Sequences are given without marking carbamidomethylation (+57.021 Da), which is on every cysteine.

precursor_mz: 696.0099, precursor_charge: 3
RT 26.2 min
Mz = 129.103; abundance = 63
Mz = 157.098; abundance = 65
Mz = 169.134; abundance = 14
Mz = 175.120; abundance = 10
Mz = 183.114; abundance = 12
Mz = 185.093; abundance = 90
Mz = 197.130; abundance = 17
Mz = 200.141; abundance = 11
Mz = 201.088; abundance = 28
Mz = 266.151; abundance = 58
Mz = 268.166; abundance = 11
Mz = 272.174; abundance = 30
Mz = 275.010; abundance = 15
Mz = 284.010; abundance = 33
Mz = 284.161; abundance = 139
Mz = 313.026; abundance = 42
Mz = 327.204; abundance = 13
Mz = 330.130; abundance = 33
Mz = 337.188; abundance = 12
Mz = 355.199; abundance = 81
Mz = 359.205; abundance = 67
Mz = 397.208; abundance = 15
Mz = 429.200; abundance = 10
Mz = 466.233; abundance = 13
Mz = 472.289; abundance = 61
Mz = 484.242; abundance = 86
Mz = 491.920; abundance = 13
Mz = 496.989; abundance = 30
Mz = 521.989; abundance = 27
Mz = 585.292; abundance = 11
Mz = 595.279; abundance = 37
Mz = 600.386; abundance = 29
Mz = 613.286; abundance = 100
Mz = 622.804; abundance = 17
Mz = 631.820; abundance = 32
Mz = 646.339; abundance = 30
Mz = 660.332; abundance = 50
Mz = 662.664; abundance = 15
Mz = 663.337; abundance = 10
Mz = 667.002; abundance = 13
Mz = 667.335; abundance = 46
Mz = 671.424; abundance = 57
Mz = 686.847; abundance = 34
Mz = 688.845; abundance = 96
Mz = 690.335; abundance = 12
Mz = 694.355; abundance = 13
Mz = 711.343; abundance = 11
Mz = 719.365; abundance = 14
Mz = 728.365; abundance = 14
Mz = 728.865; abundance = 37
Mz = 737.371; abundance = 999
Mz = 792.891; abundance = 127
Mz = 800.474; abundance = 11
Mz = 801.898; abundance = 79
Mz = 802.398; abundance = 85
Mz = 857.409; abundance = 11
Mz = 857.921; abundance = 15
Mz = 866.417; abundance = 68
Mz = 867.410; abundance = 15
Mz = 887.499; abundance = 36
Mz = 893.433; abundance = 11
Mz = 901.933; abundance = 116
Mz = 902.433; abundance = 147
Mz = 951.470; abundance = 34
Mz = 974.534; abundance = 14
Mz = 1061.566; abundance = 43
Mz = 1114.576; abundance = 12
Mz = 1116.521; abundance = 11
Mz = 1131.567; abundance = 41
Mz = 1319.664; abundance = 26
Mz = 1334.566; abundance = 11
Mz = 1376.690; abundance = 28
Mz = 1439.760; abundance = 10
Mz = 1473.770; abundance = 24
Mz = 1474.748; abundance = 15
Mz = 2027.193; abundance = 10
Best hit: SPVAEEPGGGGSSSSEAKLSPR
Estimated confidence: almost certain
Elemental formula: C85H140N26O35
Precursor mass error: +5.0 ppm
Protein: SH3 domain-binding protein 5-like (SH3BP5L, Q7L8J4)
Taxon: Homo sapiens
Residues the ladder does not order: G10-S12
Peaks accounted for: a2 157.098; internal-PV-28 169.134; y1 175.120; b2 185.093; internal-PV 197.130; internal-AK 200.141; internal-AE 201.088; b3-18 266.151; internal-PVA 268.166; y2 272.174; b3 284.161; a4 327.204; internal-AEE 330.130; b4-18 337.188; b4 355.199; y3 359.205; internal-PVAE 397.208; internal-VAEE 429.200; b5-18 466.233; y4 472.289; b5 484.242; a6 585.292; b6-18 595.279; y5 600.386; b6 613.286; y13^2+ 631.820; y14^2+ 660.332; y21^3+ 667.002; y6 671.424; y15^2+ 688.845; precursor-17^3+ 690.335; y16-18^2+ 728.365; y16-17^2+ 728.865; y16^2+ 737.371; y17-18^2+ 792.891; y7 800.474; y17^2+ 801.898; y17^2+ 13C 802.398; y18-18^2+ 857.409; y18^2+ 866.417; y8 887.499; y19^2+ 901.933; y19^2+ 13C 902.433; y20^2+ 951.470; y9 974.534; y10 1061.566; y11-17 1131.567; y14 1319.664; y15 1376.690

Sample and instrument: Species of origin: Homo sapiens. Cleaved with trypsin. Frag. method: HCD.